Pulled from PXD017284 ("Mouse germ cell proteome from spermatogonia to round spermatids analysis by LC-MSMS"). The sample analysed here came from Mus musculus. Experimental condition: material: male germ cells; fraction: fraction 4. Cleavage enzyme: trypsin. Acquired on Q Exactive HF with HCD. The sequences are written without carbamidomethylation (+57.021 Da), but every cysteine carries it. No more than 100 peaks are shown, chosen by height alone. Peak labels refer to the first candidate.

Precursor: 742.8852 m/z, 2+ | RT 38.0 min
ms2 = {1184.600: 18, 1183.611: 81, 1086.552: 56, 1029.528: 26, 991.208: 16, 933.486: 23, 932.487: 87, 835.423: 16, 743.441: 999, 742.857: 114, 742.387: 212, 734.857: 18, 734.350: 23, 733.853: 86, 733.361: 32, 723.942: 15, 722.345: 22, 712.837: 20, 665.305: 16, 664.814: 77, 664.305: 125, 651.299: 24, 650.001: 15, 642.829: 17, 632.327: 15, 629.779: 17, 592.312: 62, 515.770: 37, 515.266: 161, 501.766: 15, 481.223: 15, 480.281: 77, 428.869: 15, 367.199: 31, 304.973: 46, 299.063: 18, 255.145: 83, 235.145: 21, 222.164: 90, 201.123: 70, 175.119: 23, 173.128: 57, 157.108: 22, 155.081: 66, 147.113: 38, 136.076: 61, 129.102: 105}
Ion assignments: 155.081: internal PG | 157.108: y1-H2O | 173.128: a2 | 175.119: y1 | 201.123: b2 | 515.266: y11++ | 515.770: y11++ iso1 | 592.312: y13++ | 642.829: y14++ | 651.299: y7 | 722.345: y8 | 835.423: y9 | 932.487: y10 | 933.486: y10 iso1 | 1029.528: y11 | 1086.552: y12 | 1183.611: y13
Best match: SLTPGPPIASGSTGSR
Confidence in the match: 99%
Modified residues: none | Molecular formula: C62H105N19O23 | Share of listed intensity explained: 26% | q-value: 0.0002 | Species: Mus musculus | Order taken from the database: S1-L2, S10-S15